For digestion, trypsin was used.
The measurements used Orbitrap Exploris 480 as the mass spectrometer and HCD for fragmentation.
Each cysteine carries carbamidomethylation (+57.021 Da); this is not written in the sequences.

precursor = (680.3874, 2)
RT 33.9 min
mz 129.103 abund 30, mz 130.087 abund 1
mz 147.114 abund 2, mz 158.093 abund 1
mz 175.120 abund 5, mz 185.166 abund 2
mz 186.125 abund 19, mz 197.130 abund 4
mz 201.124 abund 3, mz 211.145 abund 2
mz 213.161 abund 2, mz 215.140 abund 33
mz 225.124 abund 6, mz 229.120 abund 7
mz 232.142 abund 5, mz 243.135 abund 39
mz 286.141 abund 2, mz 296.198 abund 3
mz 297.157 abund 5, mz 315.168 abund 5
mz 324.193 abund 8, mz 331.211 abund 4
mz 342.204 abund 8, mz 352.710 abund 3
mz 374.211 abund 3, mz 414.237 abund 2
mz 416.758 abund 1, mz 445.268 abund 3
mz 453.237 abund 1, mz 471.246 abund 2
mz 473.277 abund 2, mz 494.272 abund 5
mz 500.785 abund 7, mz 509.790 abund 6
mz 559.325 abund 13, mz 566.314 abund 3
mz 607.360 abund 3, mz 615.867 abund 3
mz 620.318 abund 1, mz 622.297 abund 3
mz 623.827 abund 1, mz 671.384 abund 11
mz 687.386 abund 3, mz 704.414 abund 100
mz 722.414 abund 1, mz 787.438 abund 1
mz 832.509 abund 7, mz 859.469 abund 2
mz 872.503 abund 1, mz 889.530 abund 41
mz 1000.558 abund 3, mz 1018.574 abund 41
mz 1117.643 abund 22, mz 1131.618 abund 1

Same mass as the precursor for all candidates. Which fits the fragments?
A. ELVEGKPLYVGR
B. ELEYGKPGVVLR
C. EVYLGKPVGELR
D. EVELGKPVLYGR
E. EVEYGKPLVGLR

Answer: A, ELVEGKPLYVGR. Count the b and y ions that match: 19 for A, 5 for B, 4 for C, 12 for D and 3 for E.

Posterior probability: 99%
Peak labels: y1 175.120, y2 232.142, y3 331.211, y4 494.272, y5 607.360, y6 704.414, y6++ 352.710, y7 832.509, y7++ 416.758, y8 889.530, y8++ 445.268, y9 1018.574, y9++ 509.790, y10 1117.643, y10++ 559.325, y11++ 615.867, b2 243.135, b3 342.204, b4 471.246, y1-NH3 158.093, y6-NH3 687.386, y8-NH3 872.503, y9-H2O 1000.558, y9-H2O++ 500.785, b2-H2O 225.124, b3-H2O 324.193, b4-H2O 453.237, a2 215.140, precursor-H2O++ 671.384, int. LV-CO 185.166, int. GK 186.125, int. VE-CO 201.124, int. PL 211.145, int. LV 213.161, int. VE 229.120, int. VEG 286.141, int. EGK-H2O 297.157, int. EGK 315.168, int. PLY 374.211, int. VEGK 414.237, int. PLYV 473.277